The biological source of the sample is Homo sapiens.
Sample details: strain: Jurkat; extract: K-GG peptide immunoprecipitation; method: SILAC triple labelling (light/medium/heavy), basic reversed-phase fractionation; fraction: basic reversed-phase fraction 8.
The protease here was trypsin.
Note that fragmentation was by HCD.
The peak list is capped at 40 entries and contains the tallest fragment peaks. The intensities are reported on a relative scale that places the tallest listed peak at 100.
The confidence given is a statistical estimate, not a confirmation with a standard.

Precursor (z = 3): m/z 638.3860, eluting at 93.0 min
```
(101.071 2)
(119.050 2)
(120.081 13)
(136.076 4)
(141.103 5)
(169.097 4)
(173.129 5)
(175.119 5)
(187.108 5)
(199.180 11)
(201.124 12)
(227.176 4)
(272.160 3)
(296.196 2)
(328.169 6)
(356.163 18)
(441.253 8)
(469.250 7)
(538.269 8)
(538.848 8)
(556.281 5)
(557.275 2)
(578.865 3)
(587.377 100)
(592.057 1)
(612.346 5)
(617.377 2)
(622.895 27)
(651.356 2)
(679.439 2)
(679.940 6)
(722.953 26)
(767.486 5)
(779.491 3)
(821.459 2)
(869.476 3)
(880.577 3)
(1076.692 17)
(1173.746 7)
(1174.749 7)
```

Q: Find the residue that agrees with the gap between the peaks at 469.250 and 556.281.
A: The spacing of 87.031 matches serine (S), whose residue mass is 87.032.

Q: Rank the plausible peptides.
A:
  (pyro)-QMLISLAPPVLTLHLKR (confident, 99%)

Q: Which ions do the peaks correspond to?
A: y10++ 587.377, y11++ 622.895, y13++ 722.953, b3 356.163, y9 1076.692, int IS 201.124, int LI-CO 199.180, a4 441.253, b5-H2O 538.269, y9++ 538.848, b4 469.250, y10 M+1 1174.749, y10 1173.746, a3 328.169, b5 556.281, y1 175.119, int AP-CO 141.103, y6 767.486, int IS-CO 173.129, int AP 169.097, int LI 227.176, y14++ 779.491, int SLA 272.160, y7 880.577, y10-NH3++ 578.865, y12++ 679.439, imm. Q 101.071, b6-H2O 651.356

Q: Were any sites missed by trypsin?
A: It contains 1, located after K16.

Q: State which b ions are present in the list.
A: b3, b4 and b5.

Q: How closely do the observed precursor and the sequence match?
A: The error is +1.5 ppm, given a calculated m/z of 638.3850.